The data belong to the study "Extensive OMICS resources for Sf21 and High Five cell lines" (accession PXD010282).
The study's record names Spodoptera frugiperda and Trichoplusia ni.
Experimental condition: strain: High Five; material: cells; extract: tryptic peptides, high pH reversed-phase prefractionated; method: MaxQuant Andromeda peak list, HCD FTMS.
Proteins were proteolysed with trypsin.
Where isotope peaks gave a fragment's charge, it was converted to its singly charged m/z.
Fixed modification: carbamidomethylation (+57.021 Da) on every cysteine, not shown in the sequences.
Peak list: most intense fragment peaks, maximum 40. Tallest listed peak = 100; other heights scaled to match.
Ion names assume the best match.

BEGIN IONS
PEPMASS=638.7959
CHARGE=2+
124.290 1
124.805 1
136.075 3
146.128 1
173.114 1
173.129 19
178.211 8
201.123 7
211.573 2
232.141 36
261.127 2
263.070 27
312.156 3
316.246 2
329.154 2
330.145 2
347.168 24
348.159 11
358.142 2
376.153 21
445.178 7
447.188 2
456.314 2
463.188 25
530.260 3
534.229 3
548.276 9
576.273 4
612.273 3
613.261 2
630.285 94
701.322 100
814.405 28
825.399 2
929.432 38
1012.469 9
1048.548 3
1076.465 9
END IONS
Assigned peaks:
814.405  y7+
929.432  y8+ +D
348.159  b3+ +M(+15.99)TV
463.188  b4+ +D
330.145  b3-H2O+
445.178  b4-H2O+
630.285  precursor-NH3++
Peptide call: M(+15.99)TVDEANEVPR
Confidence: about even, 60%
Also possible: another sequence or form [about even, 40%]
Measured neutral mass: 1275.577 Da